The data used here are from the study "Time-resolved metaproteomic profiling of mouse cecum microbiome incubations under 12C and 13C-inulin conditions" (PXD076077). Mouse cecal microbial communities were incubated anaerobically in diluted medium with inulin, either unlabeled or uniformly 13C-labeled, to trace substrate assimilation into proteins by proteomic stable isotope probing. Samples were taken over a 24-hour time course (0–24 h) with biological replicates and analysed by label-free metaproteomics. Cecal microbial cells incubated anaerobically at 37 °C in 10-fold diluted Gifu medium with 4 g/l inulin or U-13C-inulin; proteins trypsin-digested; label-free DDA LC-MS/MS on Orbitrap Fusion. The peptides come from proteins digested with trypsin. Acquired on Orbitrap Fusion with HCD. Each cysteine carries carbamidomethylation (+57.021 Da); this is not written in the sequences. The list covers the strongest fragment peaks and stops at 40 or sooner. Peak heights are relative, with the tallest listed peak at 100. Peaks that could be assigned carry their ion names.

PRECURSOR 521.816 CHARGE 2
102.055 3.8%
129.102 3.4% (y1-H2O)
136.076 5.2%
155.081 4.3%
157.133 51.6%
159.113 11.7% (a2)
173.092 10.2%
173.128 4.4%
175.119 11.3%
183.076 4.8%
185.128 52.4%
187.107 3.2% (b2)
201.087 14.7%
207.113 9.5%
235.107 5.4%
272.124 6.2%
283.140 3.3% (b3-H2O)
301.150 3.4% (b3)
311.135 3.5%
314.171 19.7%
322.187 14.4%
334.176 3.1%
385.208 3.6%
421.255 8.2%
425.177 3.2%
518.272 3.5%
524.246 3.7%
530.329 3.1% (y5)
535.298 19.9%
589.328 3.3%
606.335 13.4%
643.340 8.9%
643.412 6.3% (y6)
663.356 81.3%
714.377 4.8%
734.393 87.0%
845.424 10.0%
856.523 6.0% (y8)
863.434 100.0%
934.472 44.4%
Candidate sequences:
1. SVNVIVQGVK (confidence 0.90)
Calculated monoisotopic mass: 1041.6182 Da
Matched intensity: 6%
Bond coverage: 4 of 9
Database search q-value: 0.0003
Measured neutral mass: 1041.617 Da